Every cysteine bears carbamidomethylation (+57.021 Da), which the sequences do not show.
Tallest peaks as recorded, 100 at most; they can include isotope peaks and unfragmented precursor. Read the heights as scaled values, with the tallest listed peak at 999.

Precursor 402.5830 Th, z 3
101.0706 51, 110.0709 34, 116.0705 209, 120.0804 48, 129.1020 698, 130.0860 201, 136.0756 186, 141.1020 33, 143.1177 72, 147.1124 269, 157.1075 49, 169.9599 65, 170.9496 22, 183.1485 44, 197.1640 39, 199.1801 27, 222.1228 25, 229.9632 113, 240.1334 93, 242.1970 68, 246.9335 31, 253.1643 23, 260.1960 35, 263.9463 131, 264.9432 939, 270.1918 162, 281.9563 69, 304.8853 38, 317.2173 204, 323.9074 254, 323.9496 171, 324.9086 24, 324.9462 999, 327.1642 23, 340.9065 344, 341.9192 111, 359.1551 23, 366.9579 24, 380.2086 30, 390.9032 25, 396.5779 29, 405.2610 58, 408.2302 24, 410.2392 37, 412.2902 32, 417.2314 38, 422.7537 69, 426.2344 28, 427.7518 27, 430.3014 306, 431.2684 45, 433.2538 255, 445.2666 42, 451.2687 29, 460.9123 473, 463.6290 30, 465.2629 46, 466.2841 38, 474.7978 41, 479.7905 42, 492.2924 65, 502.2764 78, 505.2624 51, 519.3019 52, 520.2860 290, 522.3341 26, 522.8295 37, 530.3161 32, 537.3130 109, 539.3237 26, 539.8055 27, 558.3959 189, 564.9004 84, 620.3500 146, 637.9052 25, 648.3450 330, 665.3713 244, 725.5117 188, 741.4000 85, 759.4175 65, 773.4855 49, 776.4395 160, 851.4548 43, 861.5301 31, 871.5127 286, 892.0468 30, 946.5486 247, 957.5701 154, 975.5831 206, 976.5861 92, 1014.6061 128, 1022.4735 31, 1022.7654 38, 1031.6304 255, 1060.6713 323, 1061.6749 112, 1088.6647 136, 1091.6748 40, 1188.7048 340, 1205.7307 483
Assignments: 101.0706 -> imm(Q), 129.1020 -> y1-H2O, 130.0860 -> y1-NH3, 136.0756 -> imm(Y), 147.1124 -> y1, 242.1970 -> a2, 253.1643 -> b2-NH3, 260.1960 -> y2, 270.1918 -> b2, 317.2173 -> y3, 380.2086 -> b6-NH3²⁺, 396.5779 -> parent-H2O³⁺, 405.2610 -> a3, 412.2902 -> y4-H2O, 430.3014 -> y4, 433.2538 -> b3, 445.2666 -> b7²⁺, 465.2629 -> b8-NH3²⁺, 492.2924 -> a4, 502.2764 -> b4-H2O, 520.2860 -> b4, 530.3161 -> b9²⁺, 558.3959 -> y5, 620.3500 -> a5, 648.3450 -> b5, 759.4175 -> b6-NH3, 773.4855 -> y7, 776.4395 -> b6, 871.5127 -> b7-H2O, 946.5486 -> b8, 1031.6304 -> y9-H2O, 1205.7307 -> parent
Likeliest peptide: RIYSQKIGIK
Confidence: 99%
Mods: none
Matched intensity: 41%
Bonds covered: 8 of 9
Protein match: Elongation factor-like GTPase 1 (EFL1, Q7Z2Z2)
Residues: 250-259
Precursor neutral mass: 1204.727 Da

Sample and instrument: Organism of origin: Homo sapiens. Which protease was used? None; the peptides were measured undigested. Spectra were acquired on Orbitrap Fusion Lumos.